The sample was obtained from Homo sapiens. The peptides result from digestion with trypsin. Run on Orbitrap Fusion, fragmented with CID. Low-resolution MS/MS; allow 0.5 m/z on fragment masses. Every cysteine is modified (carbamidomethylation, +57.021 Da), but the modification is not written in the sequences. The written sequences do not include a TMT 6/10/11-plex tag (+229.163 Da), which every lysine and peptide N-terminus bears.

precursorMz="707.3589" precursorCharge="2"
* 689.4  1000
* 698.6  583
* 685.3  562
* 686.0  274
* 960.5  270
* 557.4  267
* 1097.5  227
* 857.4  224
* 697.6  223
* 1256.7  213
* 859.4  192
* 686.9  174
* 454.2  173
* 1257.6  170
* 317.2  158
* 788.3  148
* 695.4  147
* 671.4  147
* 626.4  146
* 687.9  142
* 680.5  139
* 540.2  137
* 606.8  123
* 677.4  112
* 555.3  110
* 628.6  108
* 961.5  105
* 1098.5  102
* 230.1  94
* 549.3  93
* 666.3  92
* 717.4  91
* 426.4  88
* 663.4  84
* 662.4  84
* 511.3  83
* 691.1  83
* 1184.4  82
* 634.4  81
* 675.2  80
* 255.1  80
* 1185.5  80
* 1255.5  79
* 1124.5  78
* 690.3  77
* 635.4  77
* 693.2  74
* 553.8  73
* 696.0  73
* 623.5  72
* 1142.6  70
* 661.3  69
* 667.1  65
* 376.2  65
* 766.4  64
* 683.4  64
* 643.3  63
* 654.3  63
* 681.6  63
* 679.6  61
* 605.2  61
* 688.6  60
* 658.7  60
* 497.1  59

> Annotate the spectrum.
mz,ion
698.6,prec-H2O²⁺
960.5,y9
557.4,y5
1097.5,y10
857.4,b6
859.4,y8
454.2,b2
317.2,b1
788.3,y7
626.4,b4
555.3,b3
961.5,y9 13C
1098.5,y10 13C
549.3,y10²⁺
717.4,y6
426.4,a2
255.1,y2-NH3
1124.5,b9-H2O
1142.6,b9

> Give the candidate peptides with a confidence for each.
SHTAACPSTPR, 0.99

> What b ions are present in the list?
b1, b2, b3, b4, b6 and b9.

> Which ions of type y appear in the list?
y5, y6, y7, y8, y9 and y10.

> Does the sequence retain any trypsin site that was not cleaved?
None.

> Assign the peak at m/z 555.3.
The peak at m/z 555.3 is the ion b3, which here means the first 3 residues (SHT), charge 1+.